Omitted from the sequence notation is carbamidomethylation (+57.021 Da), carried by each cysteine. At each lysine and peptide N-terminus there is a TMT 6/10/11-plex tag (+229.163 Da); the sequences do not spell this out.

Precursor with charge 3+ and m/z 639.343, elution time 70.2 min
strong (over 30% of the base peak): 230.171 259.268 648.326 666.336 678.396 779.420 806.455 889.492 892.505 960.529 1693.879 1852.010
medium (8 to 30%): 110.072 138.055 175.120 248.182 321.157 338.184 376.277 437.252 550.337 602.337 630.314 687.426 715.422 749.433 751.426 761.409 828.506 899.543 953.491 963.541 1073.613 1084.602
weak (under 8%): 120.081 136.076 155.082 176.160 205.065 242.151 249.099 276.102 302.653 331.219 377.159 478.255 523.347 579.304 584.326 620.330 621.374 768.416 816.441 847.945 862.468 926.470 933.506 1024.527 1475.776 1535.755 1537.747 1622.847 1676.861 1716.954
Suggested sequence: TM(ox)TSLLAM(ox)GAGALVYR - 0.99
Modified residues: oxidation on M2 and oxidation on M8 | Elemental formula: C80[13C]4H143N20[15N]O25S2 | Calculated mass: 1915.0110 Da | Intensity explained: 64% | Cleavages seen: 15 of 15 | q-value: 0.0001 | From protein: Uncharacterized protein YrzQ (yrzQ, C0H461) | Protein's organism: Bacillus subtilis | Precursor neutral mass: 1915.007 Da | Order not fixed by the main ion series: none
Assigned peaks:
175.120	y1
338.184	y2
437.252	y3
550.337	y4
621.374	y5
678.396	y6
749.433	y7
806.455	y8
953.491	y9
1024.527	y10
331.219	b1
478.255	b2
579.304	b3
666.336	b4
779.420	b5
892.505	b6
963.541	b7
321.157	y2-NH3
889.492	y9-CH4SO
960.529	y10-CH4SO
1073.613	y11-CH4SO
602.337	b4-CH4SO
648.326	b4-H2O
715.422	b5-CH4SO
761.409	b5-H2O
828.506	b6-CH4SO
899.543	b7-CH4SO
751.426	a5
205.065	int. M(ox)G
242.151	int. GAL
276.102	int. AM(ox)G
136.076	immonium Y
230.171	cleaved tag

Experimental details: Material from Bacillus subtilis PY79 was analysed. The sample: strain: PY79; material: mature spores; extract: high pH reversed-phase peptide fraction; fraction: 6. Digestion of the proteins employed trypsin. What were the spectra measured on? Orbitrap Fusion.